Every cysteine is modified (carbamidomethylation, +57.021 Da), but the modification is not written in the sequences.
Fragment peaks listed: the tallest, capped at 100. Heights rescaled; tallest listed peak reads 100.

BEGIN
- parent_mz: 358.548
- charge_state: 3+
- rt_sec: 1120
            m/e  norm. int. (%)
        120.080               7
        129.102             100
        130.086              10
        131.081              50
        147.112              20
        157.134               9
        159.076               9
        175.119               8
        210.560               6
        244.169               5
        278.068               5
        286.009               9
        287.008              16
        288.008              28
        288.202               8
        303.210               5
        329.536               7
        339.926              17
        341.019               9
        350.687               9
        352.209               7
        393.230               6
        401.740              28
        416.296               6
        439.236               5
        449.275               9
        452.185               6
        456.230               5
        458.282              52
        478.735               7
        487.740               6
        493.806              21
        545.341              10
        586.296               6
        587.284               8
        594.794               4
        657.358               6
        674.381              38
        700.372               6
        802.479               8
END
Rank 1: SALKEELRK
Confidence: 0.99
Modified residues: none
Chemical formula: C46H84N14O15
Calculated monoisotopic mass: 1072.6241 Da
Matched intensity: 67%
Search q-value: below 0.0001
Protein: Glutathione S-transferase omega (Gsto1, A0A9J7FQF3)
Residues: 139-147
Measured neutral mass: 1072.622 Da
Stretches of unproven order: none
Fragment annotation: 129.102 -> y1-H2O, 130.086 -> y1-NH3, 131.081 -> a2, 147.112 -> y1, 159.076 -> b2, 244.169 -> a3, 303.210 -> y2, 329.536 -> y8+++, 393.230 -> y6-NH3++, 401.740 -> y6++, 416.296 -> y3, 449.275 -> y7-H2O++, 458.282 -> y7++, 493.806 -> y8++, 545.341 -> y4, 657.358 -> y5-NH3, 674.381 -> y5, 802.479 -> y6

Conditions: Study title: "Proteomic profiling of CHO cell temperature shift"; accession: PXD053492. Sample source (organism): Cricetulus griseus. The sample: strain: CHO-K1 (monoclonal antibody producing); material: cells; medium: SFM-II; treatment: temperature shift to 31 °C. Proteolysis was carried out with trypsin. The peptide ions were fragmented by HCD; the mass spectrometer was Orbitrap Eclipse.